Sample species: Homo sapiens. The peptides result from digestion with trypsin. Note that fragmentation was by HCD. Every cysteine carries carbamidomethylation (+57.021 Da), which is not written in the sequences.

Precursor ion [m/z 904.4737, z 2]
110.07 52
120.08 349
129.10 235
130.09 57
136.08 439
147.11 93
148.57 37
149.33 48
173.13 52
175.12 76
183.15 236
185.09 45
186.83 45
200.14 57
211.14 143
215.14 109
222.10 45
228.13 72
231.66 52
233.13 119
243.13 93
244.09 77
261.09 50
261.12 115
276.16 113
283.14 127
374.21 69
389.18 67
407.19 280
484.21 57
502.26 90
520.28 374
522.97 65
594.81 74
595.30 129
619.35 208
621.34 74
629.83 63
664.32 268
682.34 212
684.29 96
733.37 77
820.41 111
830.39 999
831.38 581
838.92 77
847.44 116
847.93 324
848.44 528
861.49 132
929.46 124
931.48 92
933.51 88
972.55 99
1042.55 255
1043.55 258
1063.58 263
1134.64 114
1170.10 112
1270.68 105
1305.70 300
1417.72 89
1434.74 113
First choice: LPYQGNATMLVVLMEK picked at isotope +1, probability 0.65 or LPYQ[Deamidated]GNATMLVVLMEK, probability 0.15 or LPYQGN[Deamidated]ATMLVVLMEK, probability 0.10
From protein: Protein Z-dependent protease inhibitor (SERPINA10, Q9UK55)
Residues: 290-305
Taxon: Homo sapiens
Assignments under the best match: 129.10 (y1-H2O) | 130.09 (y1-NH3) | 136.08 (Imm-Y) | 147.11 (y1) | 183.15 (a2) | 211.14 (b2) | 276.16 (y2) | 374.21 (b3) | 389.18 (y3-H2O) | 407.19 (y3) | 502.26 (b4) | 520.28 (y4) | 619.35 (y5) | 838.92 (y15-NH3++) | 847.44 (y15++) | 1063.58 (y9) | 1134.64 (y10) | 1305.70 (y12)